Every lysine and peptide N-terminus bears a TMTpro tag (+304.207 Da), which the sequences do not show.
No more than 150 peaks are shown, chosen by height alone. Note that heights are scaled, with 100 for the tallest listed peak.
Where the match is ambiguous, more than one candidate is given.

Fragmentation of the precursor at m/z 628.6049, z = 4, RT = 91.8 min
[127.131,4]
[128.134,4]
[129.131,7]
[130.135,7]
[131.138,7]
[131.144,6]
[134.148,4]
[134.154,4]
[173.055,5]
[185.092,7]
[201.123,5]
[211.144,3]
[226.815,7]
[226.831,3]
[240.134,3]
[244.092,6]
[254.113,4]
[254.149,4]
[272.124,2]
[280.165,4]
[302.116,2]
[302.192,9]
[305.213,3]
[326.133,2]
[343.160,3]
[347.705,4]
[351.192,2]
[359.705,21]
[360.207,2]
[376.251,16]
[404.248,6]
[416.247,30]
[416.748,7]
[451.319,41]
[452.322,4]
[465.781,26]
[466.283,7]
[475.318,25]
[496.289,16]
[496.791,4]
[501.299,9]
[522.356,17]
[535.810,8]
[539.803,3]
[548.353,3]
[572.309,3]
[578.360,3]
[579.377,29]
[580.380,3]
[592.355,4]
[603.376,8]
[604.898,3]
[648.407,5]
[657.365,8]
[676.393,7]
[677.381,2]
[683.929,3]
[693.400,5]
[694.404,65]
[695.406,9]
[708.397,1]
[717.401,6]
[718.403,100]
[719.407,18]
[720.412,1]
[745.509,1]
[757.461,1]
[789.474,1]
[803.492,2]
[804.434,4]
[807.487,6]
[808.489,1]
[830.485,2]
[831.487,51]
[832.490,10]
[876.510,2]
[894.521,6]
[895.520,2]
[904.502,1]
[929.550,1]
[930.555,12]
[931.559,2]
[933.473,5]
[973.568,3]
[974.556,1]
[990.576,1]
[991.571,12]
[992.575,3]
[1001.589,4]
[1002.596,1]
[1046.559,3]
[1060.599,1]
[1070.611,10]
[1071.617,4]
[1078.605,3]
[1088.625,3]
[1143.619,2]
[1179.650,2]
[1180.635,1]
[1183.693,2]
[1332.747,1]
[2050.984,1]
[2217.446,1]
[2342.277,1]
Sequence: AVQDLVASLMTSPSIN(+0.98)GAK
Confidence in the match: 0.99
Mods: deamidation on N16
Calculated mass: 2510.3911 Da
Mass error: -0.2 ppm
Share of listed intensity explained: 74%
Backbone bonds with an ion: 17 of 18
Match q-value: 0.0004
From protein: Penicillin-binding protein activator LpoB (Bd0220, Q6MR79)
Location: 73-91
Order not shown by the fragments: L9-M10
Ion assignments: 127.131 -> tag reporter; 128.134 -> tag reporter; 129.131 -> tag reporter; 130.135 -> tag reporter; 131.138 -> tag reporter; 131.144 -> tag reporter; 134.148 -> tag reporter; 134.154 -> tag reporter; 173.055 -> int(N(+0.98)G); 185.092 -> int(SP); 201.123 -> int(SL); 244.092 -> int(QD); 254.113 -> int(SPS-H2O); 272.124 -> int(SPS); 305.213 -> whole tag; 343.160 -> int(VQD); 347.705 -> y4^2+; 376.251 -> b1; 404.248 -> y5^2+; 451.319 -> y1; 452.322 -> y1 M+1; 475.318 -> b2; 496.289 -> y7^2+; 496.791 -> y7^2+ M+1; 522.356 -> y2; 539.803 -> y8^2+; 579.377 -> y3; 580.380 -> y3 M+1; 603.376 -> b3; 676.393 -> y4-H2O; 677.381 -> y4-NH3; 694.404 -> y4; 695.406 -> y4 M+1; 718.403 -> b4; 719.407 -> b4 M+1; 720.412 -> b4 M+2; 803.492 -> a5; 807.487 -> y5; 808.489 -> y5 M+1; 831.487 -> b5; 832.490 -> b5 M+1; 876.510 -> y6-H2O; 894.521 -> y6; 895.520 -> y6 M+1; 930.555 -> b6; 931.559 -> b6 M+1; 973.568 -> y7-H2O; 991.571 -> y7; 992.575 -> y7 M+1; 1001.589 -> b7; 1002.596 -> b7 M+1; 1060.599 -> y8-H2O; 1070.611 -> b8-H2O; 1071.617 -> b8-H2O M+1; 1078.605 -> y8; 1088.625 -> b8; 1179.650 -> y9; 1183.693 -> b9-H2O; 1332.747 -> b10

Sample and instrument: Digestion was done with trypsin. Recorded on Orbitrap Fusion Lumos.